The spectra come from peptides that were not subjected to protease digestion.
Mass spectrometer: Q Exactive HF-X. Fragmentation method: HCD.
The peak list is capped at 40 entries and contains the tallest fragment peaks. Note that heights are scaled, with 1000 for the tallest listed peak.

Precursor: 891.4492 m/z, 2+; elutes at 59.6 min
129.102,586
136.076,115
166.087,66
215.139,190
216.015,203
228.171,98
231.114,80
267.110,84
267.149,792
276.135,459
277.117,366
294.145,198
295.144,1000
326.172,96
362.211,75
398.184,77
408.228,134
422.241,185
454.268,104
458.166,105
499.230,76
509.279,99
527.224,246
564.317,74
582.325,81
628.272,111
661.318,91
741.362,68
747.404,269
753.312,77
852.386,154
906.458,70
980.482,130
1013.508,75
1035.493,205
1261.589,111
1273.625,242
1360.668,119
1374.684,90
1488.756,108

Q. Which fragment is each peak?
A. 166.087 (y1) | 294.145 (y2) | 422.241 (y3) | 747.404 (y6) | 1013.508 (y8) | 1273.625 (y10) | 1374.684 (y11) | 295.144 (b2) | 408.228 (b3) | 509.279 (b4) | 906.458 (b7) | 1035.493 (b8) | 1261.589 (b10) | 1360.668 (b11) | 1488.756 (b12) | 276.135 (y2-18) | 277.117 (y2-17) | 267.149 (a2) | 215.139 (IT internal) | 228.171 (VK internal) | 267.110 (HE internal) | 326.172 (PEV internal) | 362.211 (FIT internal) | 398.184 (PYH internal) | 454.268 (PEVK internal) | 499.230 (TPYH internal) | 527.224 (PYHE internal) | 582.325 (PEVKQ internal) | 136.076 (imm Y)

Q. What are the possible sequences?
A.
* FFITPYHEPEVKQF	99%

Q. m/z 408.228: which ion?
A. At m/z 408.228: b3, corresponding to the first 3 residues (FFI), charge 1+.

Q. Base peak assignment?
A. The ion observed at m/z 295.144 is b2. It represents the first 2 residues (FF), charge 1+.